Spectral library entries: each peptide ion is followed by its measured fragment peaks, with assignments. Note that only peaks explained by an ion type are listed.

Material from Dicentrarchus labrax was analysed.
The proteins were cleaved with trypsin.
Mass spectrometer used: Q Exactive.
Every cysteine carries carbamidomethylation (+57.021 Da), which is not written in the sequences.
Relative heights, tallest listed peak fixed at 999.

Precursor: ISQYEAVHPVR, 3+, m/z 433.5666
picco 101.071: 180 "Q immonium"
picco 102.055: 119 "E immonium"
picco 110.072: 520 "H immonium"
picco 136.076: 239 "Y immonium"
picco 173.129: 999 "a2+"
picco 175.119: 422 "y1+"
picco 201.123: 256 "b2+"
picco 216.098: 273 "SQ internal"
picco 364.150: 81 "YEA internal"
picco 371.240: 435 "y3+"
picco 508.299: 353 "y4+"
picco 541.279: 75 "y9-NH3++"
picco 607.367: 166 "y5+"
picco 678.404: 280 "y6+"
picco 807.447: 214 "y7+"
picco 970.510: 200 "y8+"
Confidence: very high

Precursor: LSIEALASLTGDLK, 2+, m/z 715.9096
picco 102.055: 76 "E immonium"
picco 129.102: 187 "y1-H2O+"
picco 130.086: 93 "y1-NH3+"
picco 147.113: 207 "y1+"
picco 173.128: 420 "a2+"
picco 183.113: 101 "b2-H2O+"
picco 201.087: 137 "EA internal"
picco 201.123: 516 "b2+"
picco 215.139: 175 "LT internal"
picco 243.134: 245 "IE internal"
picco 260.197: 333 "y2+"
picco 274.103: 116 "TGD internal"
picco 296.161: 108 "IEA-H2O internal"
picco 296.197: 357 "b3-H2O+"
picco 312.155: 100 "SIE-H2O internal"
picco 314.171: 308 "IEA internal"
picco 330.166: 159 "SIE internal"
picco 387.185: 97 "LTGD internal"
picco 401.202: 197 "SIEA internal"
picco 432.245: 225 "y4+"
picco 496.276: 251 "b5-H2O+"
picco 514.288: 113 "b5+"
picco 533.293: 372 "y5+"
picco 646.376: 217 "y6+"
picco 733.408: 628 "y7+"
picco 804.445: 999 "y8+"
picco 917.529: 577 "y9+"
picco 988.566: 589 "y10+"
picco 1117.609: 357 "y11+"
picco 1317.714: 79 "y13+"
Confidence: very high

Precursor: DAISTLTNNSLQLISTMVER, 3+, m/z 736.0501
picco 159.077: 145 "a2+"
picco 173.128: 38 "IS-CO internal"
picco 175.119: 255 "y1+"
picco 187.071: 196 "b2+"
picco 201.123: 103 "IS internal"
picco 216.098: 51 "TN internal"
picco 242.150: 86 "LQ internal"
picco 272.160: 72 "a3+"
picco 287.135: 37 "y2-NH3+"
picco 300.155: 245 "b3+"
picco 304.162: 44 "y2+"
picco 369.177: 58 "b4-H2O+"
picco 387.187: 45 "b4+"
picco 403.231: 91 "y3+"
picco 470.226: 97 "b5-H2O+"
picco 529.787: 38 "y9-H2O++"
picco 534.271: 143 "y4+"
picco 583.309: 49 "b6-H2O+"
picco 635.317: 237 "y5+"
picco 684.358: 47 "b7-H2O+"
picco 704.339: 37 "y6-H2O+"
picco 722.350: 999 "y6+"
picco 817.424: 39 "y7-H2O+"
picco 835.434: 609 "y7+"
picco 948.519: 425 "y8+"
picco 999.469: 40 "b10-H2O+"
picco 1017.484: 58 "b10+"
picco 1058.570: 43 "y9-H2O+"
picco 1059.552: 65 "y9-NH3+"
picco 1076.577: 363 "y9+"
picco 1189.661: 76 "y10+"
picco 1276.700: 66 "y11+"
Confidence: very high

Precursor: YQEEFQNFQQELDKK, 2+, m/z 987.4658
picco 136.076: 999 "Y immonium"
picco 147.113: 110 "y1+"
picco 240.098: 138 "QE-H2O internal"
picco 244.129: 138 "DK internal"
picco 258.108: 163 "QE internal"
picco 275.103: 280 "b2-NH3+"
picco 275.208: 306 "y2+"
picco 276.135: 151 "FQ internal"
picco 292.129: 713 "b2+"
picco 390.235: 172 "y3+"
picco 421.171: 279 "b3+"
picco 503.319: 188 "y4+"
picco 632.359: 152 "y5+"
picco 760.416: 116 "y6+"
picco 888.481: 158 "y7+"
picco 1035.537: 180 "y8+"
picco 1149.589: 299 "y9+"
picco 1277.649: 235 "y10+"
picco 1424.715: 338 "y11+"
picco 1682.801: 136 "y13+"
Confidence: very high

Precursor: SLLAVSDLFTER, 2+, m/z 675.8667
picco 102.056: 159 "E immonium"
picco 120.081: 907 "F immonium"
picco 157.134: 141 "LA-CO internal"
picco 171.113: 102 "AV internal"
picco 173.128: 827 "a2+"
picco 175.119: 251 "y1+"
picco 185.128: 199 "LA internal"
picco 201.123: 999 "b2+"
picco 314.208: 459 "b3+"
picco 367.233: 113 "b4-H2O+"
picco 385.244: 290 "b4+"
picco 405.208: 115 "y3+"
picco 665.362: 457 "y5+"
picco 780.386: 216 "y6+"
picco 867.421: 917 "y7+"
picco 966.490: 466 "y8+"
picco 1037.526: 465 "y9+"
picco 1150.606: 209 "y10+"
Confidence: very high